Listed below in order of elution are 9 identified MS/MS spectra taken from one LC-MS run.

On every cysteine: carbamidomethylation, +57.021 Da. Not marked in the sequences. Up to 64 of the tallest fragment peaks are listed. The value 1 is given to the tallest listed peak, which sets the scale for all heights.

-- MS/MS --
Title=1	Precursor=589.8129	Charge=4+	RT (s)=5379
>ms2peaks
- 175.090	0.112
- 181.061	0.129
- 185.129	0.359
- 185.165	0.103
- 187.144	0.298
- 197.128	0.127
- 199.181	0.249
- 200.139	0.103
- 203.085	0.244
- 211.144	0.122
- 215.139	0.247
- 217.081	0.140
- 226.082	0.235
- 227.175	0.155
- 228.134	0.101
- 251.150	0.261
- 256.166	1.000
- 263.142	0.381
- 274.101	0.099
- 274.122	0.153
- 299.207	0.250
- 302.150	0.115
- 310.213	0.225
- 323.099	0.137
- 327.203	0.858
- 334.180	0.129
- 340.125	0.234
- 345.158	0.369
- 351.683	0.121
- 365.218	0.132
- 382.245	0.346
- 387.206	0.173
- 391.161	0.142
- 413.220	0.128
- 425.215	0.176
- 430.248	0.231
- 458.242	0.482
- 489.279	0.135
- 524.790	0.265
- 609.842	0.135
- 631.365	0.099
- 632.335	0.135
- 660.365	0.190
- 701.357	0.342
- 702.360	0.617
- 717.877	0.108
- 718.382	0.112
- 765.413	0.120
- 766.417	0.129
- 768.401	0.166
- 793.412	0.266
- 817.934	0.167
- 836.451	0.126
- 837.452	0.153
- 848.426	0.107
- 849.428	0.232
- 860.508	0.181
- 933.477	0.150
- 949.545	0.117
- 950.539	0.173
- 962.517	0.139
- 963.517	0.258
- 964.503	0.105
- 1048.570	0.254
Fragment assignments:
187.14: y3^2+
631.37: y5
860.51: y7
1048.57: y9
524.79: y9^2+
609.84: y11^2+
660.37: y12^2+
717.88: y13^2+
768.40: y14^2+
817.93: y15^2+
226.08: b2-H2O
340.13: b3-H2O
718.38: y13^2+ 13C
Candidates:
1. ENNILHVTDTGIGMTKEELIK at M+1 | 90%

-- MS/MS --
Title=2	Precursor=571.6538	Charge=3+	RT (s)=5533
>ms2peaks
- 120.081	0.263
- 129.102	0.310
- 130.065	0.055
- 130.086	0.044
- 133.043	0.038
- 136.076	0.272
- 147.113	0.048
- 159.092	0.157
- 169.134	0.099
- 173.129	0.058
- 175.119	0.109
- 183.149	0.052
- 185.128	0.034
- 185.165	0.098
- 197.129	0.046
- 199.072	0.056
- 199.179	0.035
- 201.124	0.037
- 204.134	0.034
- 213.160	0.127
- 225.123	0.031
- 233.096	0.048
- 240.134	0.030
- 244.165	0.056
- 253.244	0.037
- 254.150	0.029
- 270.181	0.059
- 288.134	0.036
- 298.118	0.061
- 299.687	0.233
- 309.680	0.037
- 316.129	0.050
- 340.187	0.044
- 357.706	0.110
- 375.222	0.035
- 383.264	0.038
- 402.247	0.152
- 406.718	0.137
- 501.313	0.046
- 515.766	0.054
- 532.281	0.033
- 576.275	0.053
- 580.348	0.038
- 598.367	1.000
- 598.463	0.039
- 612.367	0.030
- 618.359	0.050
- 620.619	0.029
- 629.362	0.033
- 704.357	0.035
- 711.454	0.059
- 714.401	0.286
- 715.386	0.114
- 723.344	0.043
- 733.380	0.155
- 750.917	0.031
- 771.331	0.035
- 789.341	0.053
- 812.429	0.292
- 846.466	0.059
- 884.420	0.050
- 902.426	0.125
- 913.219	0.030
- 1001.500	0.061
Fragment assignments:
175.12: y1
402.25: y4
501.31: y5
598.37: y6
299.69: y6^2+
711.45: y7
789.34: b7
902.43: b8
1001.50: b9
771.33: b7-H2O
884.42: b8-H2O
233.10: a2
254.15: internal PVG
270.18: internal GVI
Candidates:
1. EMEKDGVIVIPVGLGR at M+1 | 90%

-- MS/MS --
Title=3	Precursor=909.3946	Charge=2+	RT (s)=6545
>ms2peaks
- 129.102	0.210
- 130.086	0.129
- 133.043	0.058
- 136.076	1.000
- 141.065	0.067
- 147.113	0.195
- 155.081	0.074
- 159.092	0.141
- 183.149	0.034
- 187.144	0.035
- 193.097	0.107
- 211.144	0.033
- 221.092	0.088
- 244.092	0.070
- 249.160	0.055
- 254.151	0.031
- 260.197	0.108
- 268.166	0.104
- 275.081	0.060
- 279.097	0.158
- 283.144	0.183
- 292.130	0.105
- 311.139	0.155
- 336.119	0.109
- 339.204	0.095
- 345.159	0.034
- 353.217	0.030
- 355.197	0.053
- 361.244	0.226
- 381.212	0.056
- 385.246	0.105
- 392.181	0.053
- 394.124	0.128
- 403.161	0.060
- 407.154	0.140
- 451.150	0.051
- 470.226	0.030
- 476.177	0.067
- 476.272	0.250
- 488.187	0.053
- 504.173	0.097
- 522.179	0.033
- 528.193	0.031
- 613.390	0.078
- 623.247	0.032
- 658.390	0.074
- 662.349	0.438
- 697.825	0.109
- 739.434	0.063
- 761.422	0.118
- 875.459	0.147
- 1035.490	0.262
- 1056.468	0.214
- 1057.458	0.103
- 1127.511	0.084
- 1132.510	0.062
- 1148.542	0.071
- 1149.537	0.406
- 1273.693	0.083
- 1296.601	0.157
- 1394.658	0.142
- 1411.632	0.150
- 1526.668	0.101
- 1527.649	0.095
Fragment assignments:
147.11: y1
260.20: y2
361.24: y3
476.27: y4
662.35: y5
761.42: y6
875.46: y7
1035.49: y8
1149.54: y9
1296.60: y10
1411.63: y11
1526.67: y12
292.13: b3
407.15: b4
522.18: b5
129.10: y1-H2O
130.09: y1-NH3
1132.51: y9-NH3
504.17: b5-H2O
193.10: internal GY-CO
221.09: internal GY
275.08: internal NC
279.10: internal YD
336.12: internal GYD
394.12: internal YDD
403.16: internal WDT
133.04: immonium C(cam)
136.08: immonium Y
159.09: immonium W
Candidates:
1. AGYDDFNCNVWDTLK | 99%

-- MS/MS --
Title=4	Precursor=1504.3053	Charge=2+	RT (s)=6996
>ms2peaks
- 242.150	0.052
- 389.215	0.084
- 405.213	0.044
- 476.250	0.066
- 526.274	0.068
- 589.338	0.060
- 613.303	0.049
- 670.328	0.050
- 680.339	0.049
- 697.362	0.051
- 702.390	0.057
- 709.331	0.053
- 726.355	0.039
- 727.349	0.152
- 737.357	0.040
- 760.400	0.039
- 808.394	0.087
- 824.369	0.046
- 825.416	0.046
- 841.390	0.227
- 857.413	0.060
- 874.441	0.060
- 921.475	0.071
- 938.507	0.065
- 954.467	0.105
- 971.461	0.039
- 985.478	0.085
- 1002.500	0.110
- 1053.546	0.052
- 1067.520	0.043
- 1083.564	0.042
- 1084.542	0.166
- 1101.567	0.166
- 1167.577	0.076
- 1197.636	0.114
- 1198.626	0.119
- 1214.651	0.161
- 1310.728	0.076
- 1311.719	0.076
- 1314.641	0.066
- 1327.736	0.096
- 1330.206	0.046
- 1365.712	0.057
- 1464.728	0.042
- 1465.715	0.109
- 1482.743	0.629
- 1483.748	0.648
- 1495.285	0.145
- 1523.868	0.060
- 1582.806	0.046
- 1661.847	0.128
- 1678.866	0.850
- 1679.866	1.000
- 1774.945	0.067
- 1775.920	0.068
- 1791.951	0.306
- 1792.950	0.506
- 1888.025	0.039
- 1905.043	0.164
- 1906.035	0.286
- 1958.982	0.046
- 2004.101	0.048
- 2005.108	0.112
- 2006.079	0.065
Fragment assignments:
389.22: y4
526.27: y5
613.30: y6
670.33: y7
727.35: y8
841.39: y9
954.47: y10
1053.55: y11
1167.58: y12
1314.64: y13
1482.74: y15
1678.87: y17
1791.95: y18
1905.04: y19
2004.10: y20
405.21: b4
589.34: b6
760.40: b8
874.44: b9
1002.50: b10
1101.57: b11
1214.65: b12
1327.74: b13
1523.87: b15
709.33: y8-H2O
824.37: y9-NH3
1464.73: y15-H2O
1465.72: y15-NH3
1661.85: y17-NH3
1888.03: y19-NH3
857.41: b9-NH3
985.48: b10-NH3
1083.56: b11-H2O
1084.54: b11-NH3
1197.64: b12-NH3
242.15: internal IAG
1483.75: y15 13C
1679.87: y17 13C
1792.95: y18 13C
1906.04: y19 13C
2005.11: y20 13C
Candidates:
1. YIAGLAGNNQVILPVPAFNVINGGSHAGNK at M+2 | 98%

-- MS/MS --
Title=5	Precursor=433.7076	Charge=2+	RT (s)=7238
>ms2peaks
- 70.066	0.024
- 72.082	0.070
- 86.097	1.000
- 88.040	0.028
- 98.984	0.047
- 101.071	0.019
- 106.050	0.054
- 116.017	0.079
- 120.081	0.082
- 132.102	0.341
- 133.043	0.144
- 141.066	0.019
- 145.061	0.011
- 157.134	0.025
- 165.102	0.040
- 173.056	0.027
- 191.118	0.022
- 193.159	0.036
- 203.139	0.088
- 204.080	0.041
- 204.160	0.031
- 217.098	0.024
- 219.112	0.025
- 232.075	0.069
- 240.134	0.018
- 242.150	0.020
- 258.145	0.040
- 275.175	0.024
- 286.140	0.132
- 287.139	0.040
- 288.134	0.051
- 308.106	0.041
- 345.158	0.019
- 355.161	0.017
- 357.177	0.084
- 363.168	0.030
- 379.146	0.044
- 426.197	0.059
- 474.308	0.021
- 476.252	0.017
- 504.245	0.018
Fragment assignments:
132.10: y1
203.14: y2
363.17: y3
173.06: b2
286.14: b3
357.18: b4
504.25: b5
345.16: y3-H2O
88.04: a1
145.06: a2
258.15: a3
476.25: a5
191.12: internal AF-CO
204.08: internal CA-CO
219.11: internal AF
232.08: internal CA
242.15: internal GLA
308.11: internal FC
379.15: internal AFC
86.10: immonium L/I
120.08: immonium F
133.04: immonium C(cam)
Candidates:
1. DGLAFCAL | 98%

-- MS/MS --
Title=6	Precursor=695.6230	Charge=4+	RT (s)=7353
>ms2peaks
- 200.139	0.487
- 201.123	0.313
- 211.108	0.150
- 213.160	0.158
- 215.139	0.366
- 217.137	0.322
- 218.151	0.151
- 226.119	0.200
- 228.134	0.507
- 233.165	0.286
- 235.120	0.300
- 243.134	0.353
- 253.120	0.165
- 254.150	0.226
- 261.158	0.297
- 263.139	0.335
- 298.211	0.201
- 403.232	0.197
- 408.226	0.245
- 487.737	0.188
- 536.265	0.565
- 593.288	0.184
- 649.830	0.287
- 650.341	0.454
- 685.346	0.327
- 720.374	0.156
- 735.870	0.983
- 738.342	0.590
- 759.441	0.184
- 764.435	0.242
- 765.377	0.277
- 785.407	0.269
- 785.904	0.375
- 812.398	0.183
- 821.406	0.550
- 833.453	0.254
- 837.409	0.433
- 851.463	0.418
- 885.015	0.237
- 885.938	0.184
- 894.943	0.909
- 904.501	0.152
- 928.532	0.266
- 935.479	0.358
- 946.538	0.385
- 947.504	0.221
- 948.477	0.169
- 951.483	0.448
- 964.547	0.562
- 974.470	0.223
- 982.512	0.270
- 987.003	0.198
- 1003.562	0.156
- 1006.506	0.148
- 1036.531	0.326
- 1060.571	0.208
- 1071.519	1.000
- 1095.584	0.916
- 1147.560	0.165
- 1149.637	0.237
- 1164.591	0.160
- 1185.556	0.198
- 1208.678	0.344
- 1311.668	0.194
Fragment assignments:
218.15: y2
403.23: y4
738.34: y7
837.41: y8
974.47: y9
487.74: y9^2+
1071.52: y10
536.27: y10^2+
1185.56: y11
593.29: y11^2+
649.83: y12^2+
685.35: y13^2+
735.87: y14^2+
785.41: y15^2+
201.12: b2
764.44: b7
851.46: b8
964.55: b9
1095.58: b10
1208.68: b11
200.14: y2-H2O
254.15: b3-H2O
833.45: b8-H2O
946.54: b9-H2O
213.16: internal LV
228.13: internal LN
235.12: internal PH
298.21: internal ALL
785.90: y15^2+ 13C
Candidates:
1. ISALLHESLMLVTALNPHVGYDNAAK at M+2 | 99%

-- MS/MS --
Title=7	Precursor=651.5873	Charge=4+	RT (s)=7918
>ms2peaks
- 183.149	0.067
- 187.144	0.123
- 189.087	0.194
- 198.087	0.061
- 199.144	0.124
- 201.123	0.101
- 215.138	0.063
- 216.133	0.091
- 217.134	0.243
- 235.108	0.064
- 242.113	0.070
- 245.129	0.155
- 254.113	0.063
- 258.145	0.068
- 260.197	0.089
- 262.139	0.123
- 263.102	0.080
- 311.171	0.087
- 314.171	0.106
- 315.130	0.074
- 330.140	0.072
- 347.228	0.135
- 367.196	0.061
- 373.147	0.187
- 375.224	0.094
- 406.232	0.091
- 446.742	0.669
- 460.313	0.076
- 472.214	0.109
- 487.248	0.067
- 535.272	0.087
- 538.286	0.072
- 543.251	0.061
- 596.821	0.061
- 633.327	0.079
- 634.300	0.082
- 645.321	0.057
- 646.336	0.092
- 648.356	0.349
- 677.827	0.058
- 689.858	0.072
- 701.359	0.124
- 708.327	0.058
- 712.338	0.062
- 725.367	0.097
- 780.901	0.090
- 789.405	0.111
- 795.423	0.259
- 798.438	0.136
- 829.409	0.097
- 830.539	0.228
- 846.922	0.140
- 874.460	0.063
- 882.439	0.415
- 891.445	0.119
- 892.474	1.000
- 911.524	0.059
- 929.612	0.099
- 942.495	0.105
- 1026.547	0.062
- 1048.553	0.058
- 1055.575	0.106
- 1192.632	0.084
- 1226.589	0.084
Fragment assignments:
406.23: y4
535.27: y5
648.36: y6
795.42: y7
892.47: y8
446.74: y8^2+
199.14: b2
314.17: b3
677.83: b12^2+
201.12: y2-NH3
874.46: y8-H2O
645.32: b6-H2O
487.25: b9-H2O^2+
712.34: b13-H2O^2+
846.92: b16-H2O^2+
258.15: internal SLG
Candidates:
1. VVDFTTAKEYAESLGVPFLETSAK at M+1 | 90%

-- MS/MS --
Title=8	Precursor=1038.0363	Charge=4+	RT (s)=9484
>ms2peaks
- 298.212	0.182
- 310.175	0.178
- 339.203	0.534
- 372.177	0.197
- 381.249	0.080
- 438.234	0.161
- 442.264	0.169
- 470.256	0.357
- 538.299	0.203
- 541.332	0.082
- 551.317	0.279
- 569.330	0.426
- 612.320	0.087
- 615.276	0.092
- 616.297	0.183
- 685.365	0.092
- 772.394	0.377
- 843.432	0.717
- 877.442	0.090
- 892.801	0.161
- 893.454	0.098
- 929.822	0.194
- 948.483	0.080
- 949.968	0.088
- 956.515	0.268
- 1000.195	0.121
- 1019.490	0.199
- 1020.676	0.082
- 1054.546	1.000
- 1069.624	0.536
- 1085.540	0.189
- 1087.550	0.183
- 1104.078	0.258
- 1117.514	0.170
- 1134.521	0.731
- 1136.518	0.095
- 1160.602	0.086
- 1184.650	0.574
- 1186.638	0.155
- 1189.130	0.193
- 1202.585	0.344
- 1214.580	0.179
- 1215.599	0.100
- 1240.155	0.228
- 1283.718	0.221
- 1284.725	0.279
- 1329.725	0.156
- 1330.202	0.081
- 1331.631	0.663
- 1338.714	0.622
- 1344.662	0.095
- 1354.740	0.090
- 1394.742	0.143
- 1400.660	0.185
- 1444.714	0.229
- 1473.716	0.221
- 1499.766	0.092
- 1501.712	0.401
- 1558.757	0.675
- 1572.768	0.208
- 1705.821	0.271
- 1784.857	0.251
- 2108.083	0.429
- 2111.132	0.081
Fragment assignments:
310.18: y2
438.23: y3
551.32: y4
877.44: y6
948.48: y7
1085.54: y8
1214.58: y9
1400.66: y10
1784.86: y14
2108.08: y17
1054.55: y17^2+
1104.08: y18^2+
1189.13: y20^2+
1338.71: y23^2+
892.80: y23^3+
298.21: b3
1019.49: b9
1134.52: b10
1344.66: b12
1330.20: y23-NH3^2+
612.32: b6-H2O
339.20: internal PLQ
381.25: internal PLLG
470.26: internal PTTGL
569.33: internal PTTGLV
Candidates:
1. LAIATCFNQDPLQPTTGLVPLLGIDVWEHAYYLQYK at M+1 | 95%

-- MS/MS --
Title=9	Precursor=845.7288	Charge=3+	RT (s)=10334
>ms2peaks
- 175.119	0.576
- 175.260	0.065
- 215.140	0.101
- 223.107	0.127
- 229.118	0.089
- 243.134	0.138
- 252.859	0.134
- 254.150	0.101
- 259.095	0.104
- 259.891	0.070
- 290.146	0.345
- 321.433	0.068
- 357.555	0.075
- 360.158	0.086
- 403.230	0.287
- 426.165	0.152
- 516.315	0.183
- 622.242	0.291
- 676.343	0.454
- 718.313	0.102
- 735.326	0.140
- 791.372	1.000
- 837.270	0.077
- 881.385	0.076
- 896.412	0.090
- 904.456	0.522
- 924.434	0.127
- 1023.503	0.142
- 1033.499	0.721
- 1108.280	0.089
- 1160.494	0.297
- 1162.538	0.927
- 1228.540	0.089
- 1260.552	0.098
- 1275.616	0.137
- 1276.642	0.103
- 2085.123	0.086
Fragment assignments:
175.12: y1
290.15: y2
403.23: y3
516.32: y4
676.34: y5
791.37: y6
904.46: y7
1033.50: y8
1162.54: y9
1275.62: y10
622.24: b5
735.33: b6
1160.49: b9
718.31: b6-NH3
215.14: internal EI-CO
229.12: internal ID
243.13: internal EI
259.10: internal EE
426.17: internal YFD
Candidates:
1. YTNNEIYFDVIEEIDCIIDR at M+1 | 99%

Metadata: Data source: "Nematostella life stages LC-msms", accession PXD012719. The specimen is from Nematostella vectensis. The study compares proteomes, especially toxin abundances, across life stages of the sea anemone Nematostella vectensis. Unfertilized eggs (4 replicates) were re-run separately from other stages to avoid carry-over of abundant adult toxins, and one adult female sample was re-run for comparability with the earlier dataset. Protein digestion was performed with trypsin. Measured on Q Exactive (HCD).